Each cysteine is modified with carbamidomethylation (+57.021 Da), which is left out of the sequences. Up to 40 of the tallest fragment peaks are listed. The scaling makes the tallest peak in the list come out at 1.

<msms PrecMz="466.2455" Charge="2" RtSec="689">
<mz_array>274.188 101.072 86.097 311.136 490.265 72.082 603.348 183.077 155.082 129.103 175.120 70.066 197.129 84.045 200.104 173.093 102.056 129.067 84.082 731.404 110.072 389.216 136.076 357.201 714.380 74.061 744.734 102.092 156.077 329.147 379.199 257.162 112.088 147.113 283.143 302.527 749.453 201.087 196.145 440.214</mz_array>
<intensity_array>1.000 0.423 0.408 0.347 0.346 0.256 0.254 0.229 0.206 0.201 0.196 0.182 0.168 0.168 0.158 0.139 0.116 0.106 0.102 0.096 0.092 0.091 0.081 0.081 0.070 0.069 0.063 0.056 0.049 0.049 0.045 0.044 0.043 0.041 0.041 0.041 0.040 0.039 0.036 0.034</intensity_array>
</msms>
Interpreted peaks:
m/z 175.12: y1
m/z 274.19: y2
m/z 389.22: y3
m/z 490.27: y4
m/z 603.35: y5
m/z 329.15: b3
m/z 257.16: y2-NH3
m/z 311.14: b3-H2O
m/z 101.07: a1
m/z 173.09: EA-CO internal
m/z 183.08: EA-H2O internal
m/z 201.09: EA internal
m/z 72.08: immonium V
m/z 74.06: immonium T
m/z 84.05: immonium E-H2O
m/z 86.10: immonium L/I
m/z 102.06: immonium E
m/z 112.09: immonium R-NH3
Best hit: QEAITDVR, 60%; or QAEITDVR, 35%
The order of two neighbouring residues is in doubt.
Measured neutral mass: 930.476 Da

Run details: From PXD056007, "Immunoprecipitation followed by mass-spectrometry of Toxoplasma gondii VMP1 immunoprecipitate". In terms of species, the sample is from Toxoplasma gondii RH. Experimental condition: strain: RH TIR1; material: tachyzoites grown in human foreskin fibroblasts; genotype: VMP1 auxin-inducible degron, HA-tagged; treatment: no auxin (IAA); time: 48 h post-infection; extract: anti-HA immunoprecipitate. Protein digestion was performed with trypsin. MS/MS on Q Exactive HF, fragmentation by HCD.